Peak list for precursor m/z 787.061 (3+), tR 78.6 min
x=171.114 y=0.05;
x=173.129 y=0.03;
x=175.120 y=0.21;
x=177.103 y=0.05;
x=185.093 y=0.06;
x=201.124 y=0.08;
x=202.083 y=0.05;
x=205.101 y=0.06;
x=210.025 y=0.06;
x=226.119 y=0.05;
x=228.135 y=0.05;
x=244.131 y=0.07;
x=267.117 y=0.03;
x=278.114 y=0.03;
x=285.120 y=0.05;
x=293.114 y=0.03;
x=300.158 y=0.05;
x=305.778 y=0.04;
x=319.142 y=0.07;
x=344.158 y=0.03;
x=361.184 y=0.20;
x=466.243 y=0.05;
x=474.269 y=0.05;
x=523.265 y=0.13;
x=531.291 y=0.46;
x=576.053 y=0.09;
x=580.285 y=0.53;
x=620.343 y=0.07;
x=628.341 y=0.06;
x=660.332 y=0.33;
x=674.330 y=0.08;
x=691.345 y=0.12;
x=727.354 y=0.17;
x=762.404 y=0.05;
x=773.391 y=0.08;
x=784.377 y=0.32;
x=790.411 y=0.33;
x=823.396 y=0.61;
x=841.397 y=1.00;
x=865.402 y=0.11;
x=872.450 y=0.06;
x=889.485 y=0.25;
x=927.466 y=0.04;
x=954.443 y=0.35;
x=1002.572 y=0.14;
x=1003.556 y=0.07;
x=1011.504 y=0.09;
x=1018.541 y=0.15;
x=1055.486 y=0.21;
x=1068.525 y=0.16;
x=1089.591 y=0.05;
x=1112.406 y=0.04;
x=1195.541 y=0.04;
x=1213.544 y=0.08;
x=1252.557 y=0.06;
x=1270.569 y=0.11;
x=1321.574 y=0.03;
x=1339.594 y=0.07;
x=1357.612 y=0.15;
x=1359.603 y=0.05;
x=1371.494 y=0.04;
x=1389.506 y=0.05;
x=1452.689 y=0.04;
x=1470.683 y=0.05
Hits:
1. KDLYGNVVLSGGTTMYEGIGER (confidence 99%)
Modifications: none | Explained intensity: 54% | Backbone bonds with an ion: 15 of 21 | Source protein: Actin (ACT1, P53476) | Measured neutral mass: 2358.161 Da | Order not shown by the fragments: K1-D2, L3-N6, G12-T13, G20-E21
Peaks accounted for:
x=171.114 y=0.05 int. GI;
x=173.129 y=0.03 int. LS-28;
x=175.120 y=0.21 y1;
x=177.103 y=0.05 n/a;
x=185.093 y=0.06 n/a;
x=201.124 y=0.08 int. LS;
x=202.083 y=0.05 int. SGG;
x=205.101 y=0.06 n/a;
x=210.025 y=0.06 n/a;
x=226.119 y=0.05 b2-18;
x=228.135 y=0.05 int. GIG;
x=244.131 y=0.07 b2;
x=267.117 y=0.03 n/a;
x=278.114 y=0.03 n/a;
x=285.120 y=0.05 n/a;
x=293.114 y=0.03 int. YE;
x=300.158 y=0.05 int. EGI;
x=305.778 y=0.04 n/a;
x=319.142 y=0.07 n/a;
x=344.158 y=0.03 y3-17;
x=361.184 y=0.20 y3;
x=466.243 y=0.05 n/a;
x=474.269 y=0.05 y4;
x=523.265 y=0.13 n/a;
x=531.291 y=0.46 y5;
x=576.053 y=0.09 n/a;
x=580.285 y=0.53 n/a;
x=620.343 y=0.07 n/a;
x=628.341 y=0.06 n/a;
x=660.332 y=0.33 y6;
x=674.330 y=0.08 n/a;
x=691.345 y=0.12 b6;
x=727.354 y=0.17 n/a;
x=762.404 y=0.05 n/a;
x=773.391 y=0.08 b7-17;
x=784.377 y=0.32 n/a;
x=790.411 y=0.33 b7;
x=823.396 y=0.61 y7;
x=841.397 y=1.00 n/a;
x=865.402 y=0.11 n/a;
x=872.450 y=0.06 b8-17;
x=889.485 y=0.25 b8;
x=927.466 y=0.04 n/a;
x=954.443 y=0.35 y8;
x=1002.572 y=0.14 b9;
x=1003.556 y=0.07 n/a;
x=1011.504 y=0.09 n/a;
x=1018.541 y=0.15 n/a;
x=1055.486 y=0.21 y9;
x=1068.525 y=0.16 n/a;
x=1089.591 y=0.05 b10;
x=1112.406 y=0.04 n/a;
x=1195.541 y=0.04 y11-18;
x=1213.544 y=0.08 y11;
x=1252.557 y=0.06 y12-18;
x=1270.569 y=0.11 y12;
x=1321.574 y=0.03 n/a;
x=1339.594 y=0.07 y13-18;
x=1357.612 y=0.15 y13;
x=1359.603 y=0.05 n/a;
x=1371.494 y=0.04 n/a;
x=1389.506 y=0.05 n/a;
x=1452.689 y=0.04 y14-18;
x=1470.683 y=0.05 y14

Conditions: This sample is of Toxoplasma gondii RH origin. Tachyzoites grown in HFF with 160 µM biotin for 18 h, lysed in RIPA; streptavidin magnetic bead capture, stringent washes, on-bead trypsin digestion; nanoLC-MS/MS on CSH C18 (2 h gradient), Q Exactive HF. Recorded for this sample: strain: RH; material: tachyzoites (purified from human foreskin fibroblasts); treatment: biotin 160 µM; time: 18 h; medium: D10 medium on human foreskin fibroblasts; extract: streptavidin pull-down of biotinylated proteins, on-bead trypsin digest. The peptides result from digestion with trypsin.